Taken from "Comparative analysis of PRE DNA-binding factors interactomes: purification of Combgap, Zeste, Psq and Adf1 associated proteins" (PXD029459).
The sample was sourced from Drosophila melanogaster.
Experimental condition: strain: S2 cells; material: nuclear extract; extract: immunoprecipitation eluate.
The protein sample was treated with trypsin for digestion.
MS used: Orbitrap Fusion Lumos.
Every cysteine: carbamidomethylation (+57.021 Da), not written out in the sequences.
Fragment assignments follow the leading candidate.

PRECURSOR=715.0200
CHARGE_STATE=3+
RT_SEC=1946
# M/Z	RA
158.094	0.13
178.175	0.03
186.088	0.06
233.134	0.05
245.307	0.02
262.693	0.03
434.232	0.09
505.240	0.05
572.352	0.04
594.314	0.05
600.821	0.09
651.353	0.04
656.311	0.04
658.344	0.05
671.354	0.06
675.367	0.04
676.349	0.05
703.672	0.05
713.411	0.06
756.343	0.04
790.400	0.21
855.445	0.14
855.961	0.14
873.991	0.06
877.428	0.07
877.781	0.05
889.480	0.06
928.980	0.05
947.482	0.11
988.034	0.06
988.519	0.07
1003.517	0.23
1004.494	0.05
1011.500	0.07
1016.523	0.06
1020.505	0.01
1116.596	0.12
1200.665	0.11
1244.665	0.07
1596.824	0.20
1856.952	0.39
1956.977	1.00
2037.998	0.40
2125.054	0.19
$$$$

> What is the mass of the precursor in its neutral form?
Take the m/z, subtract 1.00728, multiply what remains by 3, and you get 2142.038 Da.

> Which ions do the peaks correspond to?
y4	434.232
y6	675.367
y7	790.400
y8	889.480
y9	1003.517
y10	1116.596
y11	1244.665
y14	1596.824
y15(2+)	855.445
y16	1856.952
y16(2+)	928.980
b2	186.088
y6-17	658.344
b9-18(2+)	505.240
a2	158.094

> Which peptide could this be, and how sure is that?
NATM(+15.99)INTHQINVDQISAEK (0.99)

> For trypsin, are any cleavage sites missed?
None were missed.

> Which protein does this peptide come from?
Regulatory protein zeste (z, P09956), residues 258 to 276.

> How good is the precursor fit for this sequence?
m/z (calc) = 715.0198; error = +0.3 ppm.